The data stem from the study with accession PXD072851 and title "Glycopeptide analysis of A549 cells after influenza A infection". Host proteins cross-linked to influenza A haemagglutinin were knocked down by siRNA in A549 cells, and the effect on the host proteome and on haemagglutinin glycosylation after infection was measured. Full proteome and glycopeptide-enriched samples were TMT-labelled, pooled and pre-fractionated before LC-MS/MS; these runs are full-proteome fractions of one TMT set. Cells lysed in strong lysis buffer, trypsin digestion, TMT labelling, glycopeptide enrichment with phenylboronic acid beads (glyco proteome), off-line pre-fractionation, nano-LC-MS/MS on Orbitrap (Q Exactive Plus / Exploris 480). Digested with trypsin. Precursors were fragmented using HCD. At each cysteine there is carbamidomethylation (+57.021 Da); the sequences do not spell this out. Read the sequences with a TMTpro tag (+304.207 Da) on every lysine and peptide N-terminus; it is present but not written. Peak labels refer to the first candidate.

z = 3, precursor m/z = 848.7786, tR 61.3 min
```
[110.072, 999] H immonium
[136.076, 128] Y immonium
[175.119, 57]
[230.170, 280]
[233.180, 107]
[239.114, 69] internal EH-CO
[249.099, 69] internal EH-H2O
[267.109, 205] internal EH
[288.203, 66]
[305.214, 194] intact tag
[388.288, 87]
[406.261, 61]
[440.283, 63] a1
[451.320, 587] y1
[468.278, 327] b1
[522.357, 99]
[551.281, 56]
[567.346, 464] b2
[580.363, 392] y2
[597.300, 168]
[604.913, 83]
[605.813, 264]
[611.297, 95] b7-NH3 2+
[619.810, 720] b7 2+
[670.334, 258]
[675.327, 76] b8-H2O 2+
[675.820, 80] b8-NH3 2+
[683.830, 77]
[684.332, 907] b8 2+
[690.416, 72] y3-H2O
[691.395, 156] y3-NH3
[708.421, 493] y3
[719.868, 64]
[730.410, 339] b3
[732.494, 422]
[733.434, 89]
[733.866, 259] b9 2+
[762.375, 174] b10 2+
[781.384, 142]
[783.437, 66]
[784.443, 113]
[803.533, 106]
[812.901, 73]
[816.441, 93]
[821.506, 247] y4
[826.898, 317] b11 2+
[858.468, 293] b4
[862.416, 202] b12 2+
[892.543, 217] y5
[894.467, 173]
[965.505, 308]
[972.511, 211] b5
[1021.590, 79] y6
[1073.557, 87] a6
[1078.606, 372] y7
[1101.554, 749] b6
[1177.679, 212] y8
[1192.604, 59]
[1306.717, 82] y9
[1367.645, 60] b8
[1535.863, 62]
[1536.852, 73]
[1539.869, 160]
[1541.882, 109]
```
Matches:
#1 YVYQNEHEVGEAIQEK (99%)
Chemical formula: C101[13C]14H176N24[15N]4O36 | Theoretical neutral mass: 2543.3153 Da | Mass error: -0.5 ppm | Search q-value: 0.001 | From protein: Aldo-keto reductase family 1 member B10 (AKR1B10, O60218) | Observed mass: 2543.314 Da | Peptide ends: one end was not made by the enzyme